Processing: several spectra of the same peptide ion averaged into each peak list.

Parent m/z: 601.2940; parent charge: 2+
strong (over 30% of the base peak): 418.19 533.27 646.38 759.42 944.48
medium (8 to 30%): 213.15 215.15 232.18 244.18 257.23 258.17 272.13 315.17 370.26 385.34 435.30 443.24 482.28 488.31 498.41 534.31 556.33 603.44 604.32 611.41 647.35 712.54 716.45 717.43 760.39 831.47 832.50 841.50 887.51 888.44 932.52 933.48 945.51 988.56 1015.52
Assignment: DAAGQLIDGEGR
Match confidence: 99%
Chemical formula: C48H80N16O20
Protein's organism: Escherichia coli
Peak labels: y2+ = 232.18, y4+ = 418.19, y5+ = 533.27, y6+ = 646.38, y7+ = 759.42, y8+ = 887.51, y9+ = 944.48, y10+ = 1015.52, b3+ = 258.17, b4+ = 315.17, b5+ = 443.24, b6+ = 556.33, b9+ = 841.50, y2-NH3+ = 215.15, y5+ 13C = 534.31, y6+ 13C = 647.35, y7+ 13C = 760.39, y8+ 13C = 888.44, y9+ 13C = 945.51

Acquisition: Organism of origin: Escherichia coli. Fragmentation used: HCD. Fragment masses are of low resolution, good to about 0.5 m/z.